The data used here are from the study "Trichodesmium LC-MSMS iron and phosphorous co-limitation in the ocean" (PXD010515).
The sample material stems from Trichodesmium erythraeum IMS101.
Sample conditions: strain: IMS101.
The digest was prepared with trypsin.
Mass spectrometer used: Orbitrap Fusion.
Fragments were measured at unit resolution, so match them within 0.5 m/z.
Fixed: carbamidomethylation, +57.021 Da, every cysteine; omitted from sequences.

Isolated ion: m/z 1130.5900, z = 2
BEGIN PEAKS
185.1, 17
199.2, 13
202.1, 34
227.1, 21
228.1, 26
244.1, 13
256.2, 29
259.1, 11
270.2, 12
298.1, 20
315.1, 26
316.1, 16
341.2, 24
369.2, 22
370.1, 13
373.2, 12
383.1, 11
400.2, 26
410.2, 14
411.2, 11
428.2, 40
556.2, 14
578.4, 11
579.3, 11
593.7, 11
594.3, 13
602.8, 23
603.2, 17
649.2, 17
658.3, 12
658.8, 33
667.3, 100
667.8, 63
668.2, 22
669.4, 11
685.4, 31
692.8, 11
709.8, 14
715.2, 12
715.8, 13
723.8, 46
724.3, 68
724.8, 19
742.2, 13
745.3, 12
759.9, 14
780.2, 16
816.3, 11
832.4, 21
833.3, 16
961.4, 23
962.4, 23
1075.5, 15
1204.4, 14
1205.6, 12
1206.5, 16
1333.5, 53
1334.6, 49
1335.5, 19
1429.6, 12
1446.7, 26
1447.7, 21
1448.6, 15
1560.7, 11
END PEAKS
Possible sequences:
- AGEGLKEFENEEIIAAIINSI - firm
Mods: none; Molecular formula: C100H162N24O35; Precursor error: +0.9 ppm; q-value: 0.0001; Protein match: VWFA domain-containing protein (Tery_3508, Q10YS6); Location: 210-230; Taxon: Trichodesmium erythraeum; Precursor neutral mass: 2259.165 Da
Peak annotations: b4 315.1, b5 428.2, b6 556.2, b7 685.4, b8 832.4, b9 961.4, b10 1075.5, b11 1204.4, b11(2+) 602.8, b12 1333.5, b13 1446.7, b13(2+) 724.3, y2-NH3 202.1, b5-H2O 410.2, b13-NH3 1429.6, a5 400.2, b7-H2O or b12(2+) 667.3, b11 13C 1205.6, b12 13C 1334.6, b13 13C 1447.7